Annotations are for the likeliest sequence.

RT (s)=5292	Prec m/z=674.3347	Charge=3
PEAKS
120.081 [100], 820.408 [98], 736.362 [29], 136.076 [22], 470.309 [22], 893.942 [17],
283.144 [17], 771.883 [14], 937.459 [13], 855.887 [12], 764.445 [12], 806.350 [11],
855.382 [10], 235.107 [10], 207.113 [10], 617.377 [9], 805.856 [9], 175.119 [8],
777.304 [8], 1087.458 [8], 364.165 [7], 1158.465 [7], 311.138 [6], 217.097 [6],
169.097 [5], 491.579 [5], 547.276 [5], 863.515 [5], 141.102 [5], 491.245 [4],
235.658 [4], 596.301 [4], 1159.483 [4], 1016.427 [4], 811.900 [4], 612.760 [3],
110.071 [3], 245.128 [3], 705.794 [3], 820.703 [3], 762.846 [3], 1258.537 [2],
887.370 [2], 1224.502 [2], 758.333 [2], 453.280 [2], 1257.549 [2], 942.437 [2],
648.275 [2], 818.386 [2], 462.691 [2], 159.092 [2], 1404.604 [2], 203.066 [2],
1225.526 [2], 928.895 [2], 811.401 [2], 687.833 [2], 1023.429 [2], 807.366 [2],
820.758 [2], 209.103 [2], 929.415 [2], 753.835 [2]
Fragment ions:
* 175.119 = y1
* 470.309 = y4
* 235.658 = y4^2
* 617.377 = y5
* 764.445 = y6
* 863.515 = y7
* 687.833 = y12^2
* 736.362 = y13^2
* 771.883 = y14^2
* 820.408 = y15^2
* 547.276 = y15^3
* 893.942 = y16^2
* 596.301 = y16^3
* 937.459 = y17^2
* 235.107 = b2
* 1158.465 = b11
* 1257.549 = b12
* 1404.604 = b13
* 453.280 = y4-17
* 811.401 = y15-18^2
* 811.900 = y15-17^2
* 217.097 = b2-18
* 364.165 = b3-18
* 207.113 = a2
* 141.102 = int. PA-28
* 169.097 = int. PA
* 245.128 = int. FP
* 120.081 = Imm-F
Call: FSFPAPSSEADVFFPVVR with a sodium ion in place of a proton (+21.982 Da) (unlocalised)
Probability: 90%
From protein: AHNAK nucleoprotein 2 (Ahnak2, A0A7N9VR94)
Protein's organism: Mus musculus
Precursor neutral mass: 2019.982 Da

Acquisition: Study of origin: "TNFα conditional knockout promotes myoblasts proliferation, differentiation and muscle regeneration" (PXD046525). The analysed material came from Mus musculus. Sample details: material: primary myoblasts; genotype: floxed control (Tnf flox); time: 2 days differentiation; extract: nuclear protein fraction. Protein digestion was performed with trypsin. For these measurements the instrument was Orbitrap Exploris 480 and fragmentation was done by HCD.